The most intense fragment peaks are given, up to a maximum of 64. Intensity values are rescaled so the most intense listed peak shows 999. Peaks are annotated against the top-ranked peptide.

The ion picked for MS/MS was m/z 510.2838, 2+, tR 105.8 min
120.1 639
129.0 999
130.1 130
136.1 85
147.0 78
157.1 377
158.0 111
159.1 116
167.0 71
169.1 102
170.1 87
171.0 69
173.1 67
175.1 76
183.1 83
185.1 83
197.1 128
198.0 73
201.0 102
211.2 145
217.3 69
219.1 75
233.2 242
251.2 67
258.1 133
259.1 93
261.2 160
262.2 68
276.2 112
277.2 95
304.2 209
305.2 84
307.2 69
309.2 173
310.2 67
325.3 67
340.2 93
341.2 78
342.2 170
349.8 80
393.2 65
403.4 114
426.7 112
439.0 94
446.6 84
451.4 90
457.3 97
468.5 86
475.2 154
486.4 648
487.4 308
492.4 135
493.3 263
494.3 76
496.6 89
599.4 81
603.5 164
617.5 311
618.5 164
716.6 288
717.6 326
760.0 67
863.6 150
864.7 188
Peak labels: y4 at 486.4 | y5 at 617.5 | y6 at 716.6 | y7 at 863.6 | b1 at 157.1 | b2 at 304.2 | b3 at 403.4 | y5-H2O at 599.4 | a5 at 603.5 | y2 or a2 at 276.2 | immonium F at 120.1 | y5 isotope at 618.5
Top candidate: (carb)-IFVMPLEK
ID confidence: probable, 90%
Elemental formula: C48H78N10O12S; Error: +0.9 ppm; Explained intensity: 33%; Bonds covered: 4 of 7; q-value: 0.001; Protein: Nitrogen regulatory protein P-II (glnK, A0A1S1P2Q9); Neutral mass: 1018.553 Da

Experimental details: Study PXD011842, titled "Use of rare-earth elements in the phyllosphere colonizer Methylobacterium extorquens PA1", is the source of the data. Species of origin: Methylorubrum extorquens PA1. Sample details: strain: PA1; material: bacterial cells. Digestion protease: trypsin. MS2 spectra: HCD, acquired on Orbitrap Fusion. Fragments were measured at unit resolution, so match them within 0.5 m/z.